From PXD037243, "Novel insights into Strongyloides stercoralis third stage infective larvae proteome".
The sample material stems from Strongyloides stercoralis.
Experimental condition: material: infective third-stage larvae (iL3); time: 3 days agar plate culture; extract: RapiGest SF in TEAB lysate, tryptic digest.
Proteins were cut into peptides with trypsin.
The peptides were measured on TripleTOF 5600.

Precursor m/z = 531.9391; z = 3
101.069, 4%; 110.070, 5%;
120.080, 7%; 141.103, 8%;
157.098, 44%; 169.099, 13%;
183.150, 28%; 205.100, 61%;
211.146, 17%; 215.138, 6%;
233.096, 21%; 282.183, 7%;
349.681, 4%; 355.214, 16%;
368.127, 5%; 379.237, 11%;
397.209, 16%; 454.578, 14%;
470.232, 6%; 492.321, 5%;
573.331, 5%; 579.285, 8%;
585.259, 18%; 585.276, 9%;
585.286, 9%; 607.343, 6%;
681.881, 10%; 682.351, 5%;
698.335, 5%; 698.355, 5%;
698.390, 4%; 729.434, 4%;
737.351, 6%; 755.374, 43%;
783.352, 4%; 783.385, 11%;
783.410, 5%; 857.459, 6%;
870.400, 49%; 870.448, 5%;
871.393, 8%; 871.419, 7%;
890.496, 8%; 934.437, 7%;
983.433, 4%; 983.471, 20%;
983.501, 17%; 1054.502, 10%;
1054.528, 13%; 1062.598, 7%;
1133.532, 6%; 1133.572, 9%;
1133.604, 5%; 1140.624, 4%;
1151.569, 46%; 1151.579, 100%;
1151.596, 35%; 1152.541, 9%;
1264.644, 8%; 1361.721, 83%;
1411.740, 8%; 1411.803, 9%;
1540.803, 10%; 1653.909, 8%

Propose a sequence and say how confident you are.
TMPLPAIDGIDDHAK - 99%

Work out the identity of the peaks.
imm H at 110.070; internal-PA-CO at 141.103; internal-PA at 169.099; internal-PL-CO at 183.150; a2 at 205.100; internal-PL at 211.146; b2 at 233.096; internal-LPA at 282.183; y6²⁺ at 349.681; y3 at 355.214; internal-PLPA at 379.237; internal-PAID at 397.209; y13³⁺ at 454.578; y4 at 470.232; internal-PLPAI at 492.321; y5 at 585.259; y6 at 698.355; y7-H2O at 737.351; y7 at 755.374; y8 at 870.400; y9 at 983.471; y10 at 1054.528; y11-H2O at 1133.572; y11 at 1151.569; y12 at 1264.644; y13 at 1361.721